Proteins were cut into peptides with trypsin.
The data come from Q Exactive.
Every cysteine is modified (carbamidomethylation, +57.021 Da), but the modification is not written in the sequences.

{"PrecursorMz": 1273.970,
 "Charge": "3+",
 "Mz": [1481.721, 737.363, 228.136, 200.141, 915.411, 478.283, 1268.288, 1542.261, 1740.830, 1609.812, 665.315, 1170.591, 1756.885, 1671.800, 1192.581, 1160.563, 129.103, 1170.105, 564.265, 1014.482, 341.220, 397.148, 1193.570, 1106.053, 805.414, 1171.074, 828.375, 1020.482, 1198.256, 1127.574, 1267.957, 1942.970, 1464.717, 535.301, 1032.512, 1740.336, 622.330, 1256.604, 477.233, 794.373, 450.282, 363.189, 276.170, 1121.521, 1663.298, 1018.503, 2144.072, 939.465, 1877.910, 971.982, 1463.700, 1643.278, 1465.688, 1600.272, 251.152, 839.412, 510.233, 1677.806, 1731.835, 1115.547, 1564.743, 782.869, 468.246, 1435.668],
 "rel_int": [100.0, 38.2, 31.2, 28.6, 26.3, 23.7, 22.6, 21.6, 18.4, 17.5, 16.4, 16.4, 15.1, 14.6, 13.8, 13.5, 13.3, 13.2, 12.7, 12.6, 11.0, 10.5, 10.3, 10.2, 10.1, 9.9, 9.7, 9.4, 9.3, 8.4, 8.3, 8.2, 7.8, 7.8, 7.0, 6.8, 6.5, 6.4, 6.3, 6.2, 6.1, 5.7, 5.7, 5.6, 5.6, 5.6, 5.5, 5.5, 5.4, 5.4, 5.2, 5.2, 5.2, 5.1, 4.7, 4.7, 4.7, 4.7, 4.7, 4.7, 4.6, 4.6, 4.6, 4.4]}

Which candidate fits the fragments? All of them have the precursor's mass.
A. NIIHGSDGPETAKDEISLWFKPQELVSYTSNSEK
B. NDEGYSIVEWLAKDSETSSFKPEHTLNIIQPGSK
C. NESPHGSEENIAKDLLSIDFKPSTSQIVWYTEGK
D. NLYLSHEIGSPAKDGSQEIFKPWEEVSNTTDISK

A fits best.

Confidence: 99%
Matched peaks: {"129.103": "y1-H2O", "200.141": "a2", "228.136": "b2", "251.152": "int(IH)", "276.170": "int(FK)", "341.220": "b3", "363.189": "y3", "397.148": "int(HGSD)", "450.282": "a4", "468.246": "int(PQEL)", "477.233": "y4", "478.283": "b4", "535.301": "b5", "564.265": "y5", "622.330": "b6", "665.315": "y6", "737.363": "b7", "782.869": "b15^2", "794.373": "b8", "805.414": "y14^2", "828.375": "y7", "839.412": "b16^2", "915.411": "y8", "939.465": "b18^2", "971.982": "y16^2", "1014.482": "y9", "1020.482": "b10", "1032.512": "b19^2", "1106.053": "b20^2", "1121.521": "b11", "1127.574": "y10", "1160.563": "y31^3", "1170.105": "b21^2", "1192.581": "b12", "1198.256": "y32^3", "1256.604": "y11", "1267.957": "p-H2O^3", "1268.288": "p-NH3^3", "1435.668": "b14", "1463.700": "y13-H2O", "1481.721": "y13", "1542.261": "y27^2", "1564.743": "b15", "1609.812": "y14", "1643.278": "y29^2", "1663.298": "b30-H2O^2", "1671.800": "y30^2", "1677.806": "b16", "1731.835": "y31-NH3^2", "1740.336": "y31^2", "1740.830": "y31^2 13C", "1756.885": "y15", "1877.910": "b18", "1942.970": "y16"}